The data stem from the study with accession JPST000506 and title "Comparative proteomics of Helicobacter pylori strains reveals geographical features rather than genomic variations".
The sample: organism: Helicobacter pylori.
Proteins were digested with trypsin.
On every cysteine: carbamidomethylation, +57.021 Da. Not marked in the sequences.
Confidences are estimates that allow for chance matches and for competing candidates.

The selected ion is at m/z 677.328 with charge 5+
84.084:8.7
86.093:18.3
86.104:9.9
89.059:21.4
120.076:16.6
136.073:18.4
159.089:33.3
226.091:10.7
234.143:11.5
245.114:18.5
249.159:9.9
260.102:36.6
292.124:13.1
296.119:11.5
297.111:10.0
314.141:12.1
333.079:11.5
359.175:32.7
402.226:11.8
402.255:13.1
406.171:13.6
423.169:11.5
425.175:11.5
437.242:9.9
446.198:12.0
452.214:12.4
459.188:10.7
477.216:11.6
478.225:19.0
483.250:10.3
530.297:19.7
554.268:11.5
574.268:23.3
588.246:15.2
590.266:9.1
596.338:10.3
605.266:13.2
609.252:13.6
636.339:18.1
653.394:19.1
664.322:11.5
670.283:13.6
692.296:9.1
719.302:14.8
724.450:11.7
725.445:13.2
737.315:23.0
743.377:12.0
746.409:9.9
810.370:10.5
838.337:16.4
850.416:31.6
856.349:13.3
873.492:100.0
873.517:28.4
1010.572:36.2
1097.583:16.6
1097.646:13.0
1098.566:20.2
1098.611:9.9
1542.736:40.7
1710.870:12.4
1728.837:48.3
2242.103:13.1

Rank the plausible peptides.
  MQVSQYLYQNAQSIWGDCISHPFVQGIGR (highly likely, 85%)
  MQVSQYLYKNAQSIWGDCISHPFVQGIGR (less likely, 15%)
The fragments do not clearly separate these candidates.

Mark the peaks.
- imm W, 159.089
- b2, 260.102
- b3, 359.175
- internal-YQN, 406.171
- b4, 446.198
- y5, 530.297
- b5, 574.268
- b6, 737.315
- y13++, 743.377
- b7, 850.416
- y8, 873.492
- y9, 1010.572
- y10, 1097.583
- y14, 1542.736
- y15, 1728.837
- y20, 2242.103

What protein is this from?
Aminopyrimidine aminohydrolase (tenA, A8KRL3, Helicobacter pylori), residues 1 to 29 (shared; other genes: 6).